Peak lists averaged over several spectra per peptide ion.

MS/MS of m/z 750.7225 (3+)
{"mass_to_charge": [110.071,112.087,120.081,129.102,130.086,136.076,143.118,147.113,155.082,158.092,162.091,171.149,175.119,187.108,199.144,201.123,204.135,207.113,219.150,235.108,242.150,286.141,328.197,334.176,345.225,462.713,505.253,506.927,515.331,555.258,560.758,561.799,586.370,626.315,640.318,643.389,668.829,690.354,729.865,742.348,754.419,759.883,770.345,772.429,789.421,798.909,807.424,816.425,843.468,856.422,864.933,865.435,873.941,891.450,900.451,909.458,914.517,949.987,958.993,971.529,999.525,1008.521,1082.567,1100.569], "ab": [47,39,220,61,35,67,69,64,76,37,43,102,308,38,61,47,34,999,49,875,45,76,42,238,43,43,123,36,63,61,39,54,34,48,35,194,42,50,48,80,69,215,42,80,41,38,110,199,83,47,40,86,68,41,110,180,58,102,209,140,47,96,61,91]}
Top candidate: SFVVADIPGLIEGAAEGAGLGIR, carrying a potassium ion in place of a proton (+37.956 Da) at an undetermined site (0.99)
Source protein: GTPase ObgE/CgtA (obgE, P42641) | Protein positions: 208-230
Assigned peaks: 207.113 -> a2; 235.108 -> b2; 175.119 -> y1; 334.176 -> b3; 120.081 -> Imm-F; 958.993 -> y20²⁺; 643.389 -> y7; 909.458 -> y19²⁺; 971.529 -> y11; 900.451 -> y19-H2O²⁺; 949.987 -> y20-H2O²⁺; 171.149 -> internal VV-CO; 1008.521 -> y21²⁺; 1100.569 -> y12; 865.435 -> y18-NH3²⁺; 843.468 -> y9; 772.429 -> y8; 742.348 -> a7; 155.082 -> internal PG; 754.419 -> y8-H2O; 873.941 -> y18²⁺; 515.331 -> y5; 199.144 -> internal VV; 1082.567 -> y12-H2O; 914.517 -> y10; 999.525 -> y21-H2O²⁺; 242.150 -> internal AGL; 345.225 -> y3; 770.345 -> b7; 328.197 -> y3-NH3; 864.933 -> y18-H2O²⁺; 112.087 -> Imm-R-NH3; 158.092 -> y1-NH3; 586.370 -> y6

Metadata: Sample from Escherichia coli. Method used for fragmentation: HCD.